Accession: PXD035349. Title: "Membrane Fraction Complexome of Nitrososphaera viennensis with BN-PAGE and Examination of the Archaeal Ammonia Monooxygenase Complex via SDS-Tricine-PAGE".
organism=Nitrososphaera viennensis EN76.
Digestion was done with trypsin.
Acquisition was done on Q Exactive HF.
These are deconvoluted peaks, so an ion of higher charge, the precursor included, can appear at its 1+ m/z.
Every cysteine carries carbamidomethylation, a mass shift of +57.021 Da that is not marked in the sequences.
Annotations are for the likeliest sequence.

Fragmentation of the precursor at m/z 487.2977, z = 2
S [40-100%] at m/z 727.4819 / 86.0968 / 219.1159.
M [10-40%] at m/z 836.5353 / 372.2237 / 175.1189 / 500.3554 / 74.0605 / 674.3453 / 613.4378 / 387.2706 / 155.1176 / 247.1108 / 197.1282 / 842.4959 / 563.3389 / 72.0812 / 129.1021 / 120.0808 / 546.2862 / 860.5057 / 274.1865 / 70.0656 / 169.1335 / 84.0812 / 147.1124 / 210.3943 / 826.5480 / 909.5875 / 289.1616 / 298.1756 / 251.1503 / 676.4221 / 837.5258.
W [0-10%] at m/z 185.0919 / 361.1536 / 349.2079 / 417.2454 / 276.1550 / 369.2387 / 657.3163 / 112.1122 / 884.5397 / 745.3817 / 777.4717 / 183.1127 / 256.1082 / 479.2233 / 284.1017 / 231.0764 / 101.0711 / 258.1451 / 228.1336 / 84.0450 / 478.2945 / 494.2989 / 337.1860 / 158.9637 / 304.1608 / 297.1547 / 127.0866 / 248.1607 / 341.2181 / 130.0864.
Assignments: y1 (175.1189), y2 (274.1865), y3 (387.2706), y4 (500.3554), y5 (613.4378), y6 (727.4819), y7 (826.5480), b2 (247.1108), b3 (361.1536), b2-CH4SO (183.1127), b3-CH4SO (297.1547), a2 (219.1159), precursor-H2O(2+) (478.2945), internal-NL (228.1336), internal-NLL (341.2181), V immonium (72.0812), L/I immonium (86.0968)
Candidate: M(+15.99)VNLLLVR
Conf.: 0.99
Formula: C43H80N12O11S
Theoretical neutral mass: 972.5790 Da
Precursor error: +1.9 ppm
Matched intensity: 45%
Cleavages seen: 7 of 7
Protein: Ammonia-monooxygenase subunit A (amoA, F4N9Y5)
Position in protein: 140-147
Organism: Nitrososphaera viennensis
Observed mass: 972.581 Da
Order not fixed by the main ion series: none